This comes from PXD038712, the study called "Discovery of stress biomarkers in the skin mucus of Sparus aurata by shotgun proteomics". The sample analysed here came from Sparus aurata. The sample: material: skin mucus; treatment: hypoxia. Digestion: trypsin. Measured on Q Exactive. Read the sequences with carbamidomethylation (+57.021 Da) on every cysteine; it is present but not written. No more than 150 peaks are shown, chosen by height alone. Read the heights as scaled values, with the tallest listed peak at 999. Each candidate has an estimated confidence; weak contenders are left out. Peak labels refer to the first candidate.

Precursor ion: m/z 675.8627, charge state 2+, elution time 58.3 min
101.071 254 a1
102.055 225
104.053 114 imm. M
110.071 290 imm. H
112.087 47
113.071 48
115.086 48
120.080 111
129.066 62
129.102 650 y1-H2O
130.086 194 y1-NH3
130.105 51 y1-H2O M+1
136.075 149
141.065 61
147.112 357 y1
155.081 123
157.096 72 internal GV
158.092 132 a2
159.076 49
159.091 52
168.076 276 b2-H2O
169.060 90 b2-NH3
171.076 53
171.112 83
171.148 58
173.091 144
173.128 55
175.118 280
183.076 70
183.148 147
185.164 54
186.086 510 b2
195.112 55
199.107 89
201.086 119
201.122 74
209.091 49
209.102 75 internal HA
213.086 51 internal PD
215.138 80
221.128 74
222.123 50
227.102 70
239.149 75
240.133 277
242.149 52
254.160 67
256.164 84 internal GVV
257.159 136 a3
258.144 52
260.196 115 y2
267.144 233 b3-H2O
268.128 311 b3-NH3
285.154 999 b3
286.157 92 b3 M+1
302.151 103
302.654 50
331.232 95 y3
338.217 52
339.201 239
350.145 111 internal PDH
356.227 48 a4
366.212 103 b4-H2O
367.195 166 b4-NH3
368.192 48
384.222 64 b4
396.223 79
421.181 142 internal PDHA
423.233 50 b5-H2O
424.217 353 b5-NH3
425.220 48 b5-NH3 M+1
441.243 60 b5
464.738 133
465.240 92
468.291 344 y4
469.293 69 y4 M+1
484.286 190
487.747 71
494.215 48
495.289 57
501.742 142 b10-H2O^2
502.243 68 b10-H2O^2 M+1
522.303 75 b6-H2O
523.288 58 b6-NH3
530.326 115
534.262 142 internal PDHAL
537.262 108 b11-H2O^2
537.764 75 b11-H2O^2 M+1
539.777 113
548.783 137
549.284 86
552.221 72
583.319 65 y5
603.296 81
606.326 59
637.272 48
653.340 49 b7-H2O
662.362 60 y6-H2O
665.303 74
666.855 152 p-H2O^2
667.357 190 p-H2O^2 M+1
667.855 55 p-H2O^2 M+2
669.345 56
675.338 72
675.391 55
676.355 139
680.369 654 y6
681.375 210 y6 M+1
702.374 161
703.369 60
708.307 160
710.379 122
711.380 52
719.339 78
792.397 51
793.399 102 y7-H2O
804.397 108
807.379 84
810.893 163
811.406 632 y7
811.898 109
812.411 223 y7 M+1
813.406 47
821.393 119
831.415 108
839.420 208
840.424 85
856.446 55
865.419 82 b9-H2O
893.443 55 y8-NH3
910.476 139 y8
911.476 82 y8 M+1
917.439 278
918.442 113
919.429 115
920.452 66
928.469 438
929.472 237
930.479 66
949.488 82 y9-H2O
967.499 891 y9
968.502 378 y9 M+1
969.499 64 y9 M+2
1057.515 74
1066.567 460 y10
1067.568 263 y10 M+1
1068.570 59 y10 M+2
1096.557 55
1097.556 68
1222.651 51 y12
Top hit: QGVVGVMPDHALK (prob. 0.99)
PTMs: none | Chemical formula: C59H99N17O17S | Intensity explained: 59% | Bond coverage: 12 of 12 | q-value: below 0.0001 | Protein: Si:ch211-210b2.2 (LOC115569421, A0A671TIB5) | Protein positions: 306-318 | Residues whose order the peaks leave open: none